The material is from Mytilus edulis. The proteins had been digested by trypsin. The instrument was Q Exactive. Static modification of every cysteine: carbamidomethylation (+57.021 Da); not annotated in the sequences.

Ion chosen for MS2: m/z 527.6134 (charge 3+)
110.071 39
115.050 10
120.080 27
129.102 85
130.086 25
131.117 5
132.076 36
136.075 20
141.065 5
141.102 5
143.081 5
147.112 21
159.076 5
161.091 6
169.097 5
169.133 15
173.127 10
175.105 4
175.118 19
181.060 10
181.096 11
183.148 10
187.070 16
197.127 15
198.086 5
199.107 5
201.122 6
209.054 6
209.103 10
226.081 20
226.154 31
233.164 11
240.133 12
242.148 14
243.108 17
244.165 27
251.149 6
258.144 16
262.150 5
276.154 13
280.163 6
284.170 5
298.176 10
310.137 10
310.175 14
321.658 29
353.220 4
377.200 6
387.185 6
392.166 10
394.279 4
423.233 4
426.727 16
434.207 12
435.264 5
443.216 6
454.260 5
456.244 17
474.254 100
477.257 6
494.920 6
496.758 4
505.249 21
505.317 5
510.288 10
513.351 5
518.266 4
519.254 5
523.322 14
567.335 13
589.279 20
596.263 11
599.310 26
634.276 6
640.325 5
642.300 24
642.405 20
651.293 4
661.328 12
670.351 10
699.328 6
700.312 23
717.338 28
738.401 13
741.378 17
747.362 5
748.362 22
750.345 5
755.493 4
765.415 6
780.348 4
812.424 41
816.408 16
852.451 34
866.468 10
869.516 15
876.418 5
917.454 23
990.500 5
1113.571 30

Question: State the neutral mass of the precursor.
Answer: 1579.818 Da, the result of (m/z minus 1.00728) times 3.

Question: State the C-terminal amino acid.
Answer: Lysine, written K.

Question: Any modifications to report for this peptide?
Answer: No, there is none to report.

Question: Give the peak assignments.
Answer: 147.112 y1, 276.154 y2, 377.200 y3, 474.254 y4, 589.279 y5, 717.338 y6, 816.408 y7, 917.454 y8, 1113.571 y10, 243.108 b2, 765.415 b7, 129.102 y1-H2O, 130.086 y1-NH3, 258.144 y2-H2O, 456.244 y4-H2O, 699.328 y6-H2O, 700.312 y6-NH3, 226.081 b2-NH3, 280.163 internal-PVT-H2O, 298.176 internal-PVT, 523.322 internal-PKPVT, 640.325 internal-PVTVQD

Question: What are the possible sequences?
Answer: NQPKPVTVQDPTEK (confidence 99%)

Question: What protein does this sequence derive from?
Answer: SHC1 (MEDL_68939, A0A8S3VSM9), residues 204 to 217.

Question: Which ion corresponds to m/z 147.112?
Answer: Ion: y1. m/z: 147.112. Corresponds to the last residue (K), charge 1+.